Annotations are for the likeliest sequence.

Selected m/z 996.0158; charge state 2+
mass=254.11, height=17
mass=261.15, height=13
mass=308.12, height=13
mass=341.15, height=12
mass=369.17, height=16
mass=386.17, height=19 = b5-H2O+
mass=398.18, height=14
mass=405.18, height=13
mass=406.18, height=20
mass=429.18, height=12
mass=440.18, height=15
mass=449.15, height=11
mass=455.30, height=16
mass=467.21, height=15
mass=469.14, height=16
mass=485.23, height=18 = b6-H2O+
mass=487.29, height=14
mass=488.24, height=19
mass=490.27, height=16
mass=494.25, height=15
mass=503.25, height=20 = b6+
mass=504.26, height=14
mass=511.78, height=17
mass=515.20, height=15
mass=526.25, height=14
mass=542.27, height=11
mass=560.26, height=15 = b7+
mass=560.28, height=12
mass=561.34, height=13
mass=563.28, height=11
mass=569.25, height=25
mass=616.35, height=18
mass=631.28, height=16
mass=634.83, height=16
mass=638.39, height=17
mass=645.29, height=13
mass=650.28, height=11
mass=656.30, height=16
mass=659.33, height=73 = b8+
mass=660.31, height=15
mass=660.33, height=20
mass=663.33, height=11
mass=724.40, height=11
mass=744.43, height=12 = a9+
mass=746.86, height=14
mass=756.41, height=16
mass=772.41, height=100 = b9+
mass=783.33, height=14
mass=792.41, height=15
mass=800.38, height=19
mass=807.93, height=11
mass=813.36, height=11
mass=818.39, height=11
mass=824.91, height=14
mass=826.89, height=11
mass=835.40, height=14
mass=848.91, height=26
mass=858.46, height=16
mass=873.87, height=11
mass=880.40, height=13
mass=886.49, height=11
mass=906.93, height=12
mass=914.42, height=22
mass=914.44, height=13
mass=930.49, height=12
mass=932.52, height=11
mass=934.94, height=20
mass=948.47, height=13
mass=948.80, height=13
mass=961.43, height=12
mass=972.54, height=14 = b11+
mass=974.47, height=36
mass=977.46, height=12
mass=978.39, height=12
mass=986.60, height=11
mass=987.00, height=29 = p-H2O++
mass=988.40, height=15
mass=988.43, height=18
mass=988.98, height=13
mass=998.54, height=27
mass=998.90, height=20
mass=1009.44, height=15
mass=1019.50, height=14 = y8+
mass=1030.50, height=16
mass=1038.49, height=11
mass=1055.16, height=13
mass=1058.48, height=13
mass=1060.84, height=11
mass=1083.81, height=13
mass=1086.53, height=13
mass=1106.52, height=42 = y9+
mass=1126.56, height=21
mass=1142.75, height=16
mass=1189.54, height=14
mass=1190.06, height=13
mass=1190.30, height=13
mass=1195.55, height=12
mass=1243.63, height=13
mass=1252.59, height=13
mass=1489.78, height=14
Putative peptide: SGSTAVGVLISPQHTYFIN
Estimated confidence: tentative, 55%
Other candidates: another sequence or form (tentative, 45%)
Measured neutral mass: 1990.017 Da

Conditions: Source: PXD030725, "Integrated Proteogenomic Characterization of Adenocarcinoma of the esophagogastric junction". The sample was obtained from Homo sapiens. Recorded for this sample: material: esophagogastric junction tissue. Digestion: trypsin. Instrument for these spectra: autoflex.